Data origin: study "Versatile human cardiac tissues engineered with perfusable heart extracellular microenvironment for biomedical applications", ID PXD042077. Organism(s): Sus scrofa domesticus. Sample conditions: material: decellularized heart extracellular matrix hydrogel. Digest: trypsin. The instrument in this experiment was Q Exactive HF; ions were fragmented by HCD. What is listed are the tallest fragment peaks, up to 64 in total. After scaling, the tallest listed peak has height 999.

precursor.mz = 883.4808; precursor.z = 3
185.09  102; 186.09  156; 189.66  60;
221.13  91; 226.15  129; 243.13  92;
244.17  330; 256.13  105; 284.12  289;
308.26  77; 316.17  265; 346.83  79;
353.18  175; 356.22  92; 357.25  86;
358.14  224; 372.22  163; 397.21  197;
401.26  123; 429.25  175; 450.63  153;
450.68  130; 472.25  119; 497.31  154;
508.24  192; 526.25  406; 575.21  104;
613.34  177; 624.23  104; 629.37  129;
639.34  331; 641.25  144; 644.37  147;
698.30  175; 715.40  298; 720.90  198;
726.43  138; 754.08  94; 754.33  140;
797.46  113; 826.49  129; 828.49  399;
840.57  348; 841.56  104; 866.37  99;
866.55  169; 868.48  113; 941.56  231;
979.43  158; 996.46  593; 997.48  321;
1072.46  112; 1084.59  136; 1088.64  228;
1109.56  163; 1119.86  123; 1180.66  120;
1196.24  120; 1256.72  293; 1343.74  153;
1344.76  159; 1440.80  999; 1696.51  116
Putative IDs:
1. [Carbamidomethyl]-NADPGELELIVPSPAFILAAESLPK (weak, 50%)
2. NAD[Carbamidomethyl]PGELELIVPSPAFILAAESLPK (very weak, 25%)
Positional isomers that this scan does not fully resolve.
Ion assignments for the leading candidate: 185.09 is int PS; 226.15 is y2-H2O; 243.13 is int EL; 244.17 is y2; 256.13 is int SPA; 284.12 is int ADP; 316.17 is int PAF; 353.18 is int PSPA; 357.25 is y3; 358.14 is b3; 397.21 is int PGEL; 429.25 is int PAFI; 526.25 is int PGELE; 613.34 is int PSPAFI; 624.23 is b6-NH3; 641.25 is b6; 644.37 is y6; 715.40 is y7; 720.90 is y14^2; 754.33 is b7; 828.49 is y8; 941.56 is y9; 979.43 is b9-NH3; 996.46 is b9; 1088.64 is y10; 1109.56 is b10; 1256.72 is y12; 1343.74 is y13; 1440.80 is y14